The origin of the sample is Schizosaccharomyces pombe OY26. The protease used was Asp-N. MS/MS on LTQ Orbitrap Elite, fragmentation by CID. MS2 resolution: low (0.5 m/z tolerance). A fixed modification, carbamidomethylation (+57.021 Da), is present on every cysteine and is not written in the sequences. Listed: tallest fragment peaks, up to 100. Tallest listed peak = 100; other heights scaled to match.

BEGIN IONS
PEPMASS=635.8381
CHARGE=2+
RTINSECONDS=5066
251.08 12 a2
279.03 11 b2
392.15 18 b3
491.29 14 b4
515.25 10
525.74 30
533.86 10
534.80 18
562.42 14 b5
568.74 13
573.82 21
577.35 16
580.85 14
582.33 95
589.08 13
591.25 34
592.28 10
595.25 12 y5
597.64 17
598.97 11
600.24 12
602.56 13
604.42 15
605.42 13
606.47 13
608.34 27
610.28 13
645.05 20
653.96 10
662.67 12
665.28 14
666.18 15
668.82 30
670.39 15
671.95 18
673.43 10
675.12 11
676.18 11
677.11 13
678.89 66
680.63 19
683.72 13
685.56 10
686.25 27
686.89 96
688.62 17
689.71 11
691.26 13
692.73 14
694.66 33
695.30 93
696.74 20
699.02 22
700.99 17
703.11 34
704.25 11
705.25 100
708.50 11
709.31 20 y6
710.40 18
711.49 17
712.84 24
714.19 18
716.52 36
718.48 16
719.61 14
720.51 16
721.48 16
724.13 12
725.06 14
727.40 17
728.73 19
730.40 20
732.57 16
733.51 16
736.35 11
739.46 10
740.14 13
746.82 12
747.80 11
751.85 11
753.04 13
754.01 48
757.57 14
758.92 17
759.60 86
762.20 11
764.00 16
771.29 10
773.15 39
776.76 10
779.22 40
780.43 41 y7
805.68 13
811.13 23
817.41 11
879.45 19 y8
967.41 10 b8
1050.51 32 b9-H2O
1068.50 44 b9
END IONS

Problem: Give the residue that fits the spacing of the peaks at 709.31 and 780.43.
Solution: The interval measures 71.12 and matches alanine (A), residue mass 71.04.

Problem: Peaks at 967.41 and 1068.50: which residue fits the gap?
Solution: The gap comes to 101.09. The residue that fits is threonine (T), residue mass 101.05.

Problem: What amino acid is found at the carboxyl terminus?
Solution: The residue is alanine (A).

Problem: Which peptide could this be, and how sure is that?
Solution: DYLVANKYTIA
Assignment confidence: 99%

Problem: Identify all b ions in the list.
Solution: b2, b3, b4, b5, b8 and b9.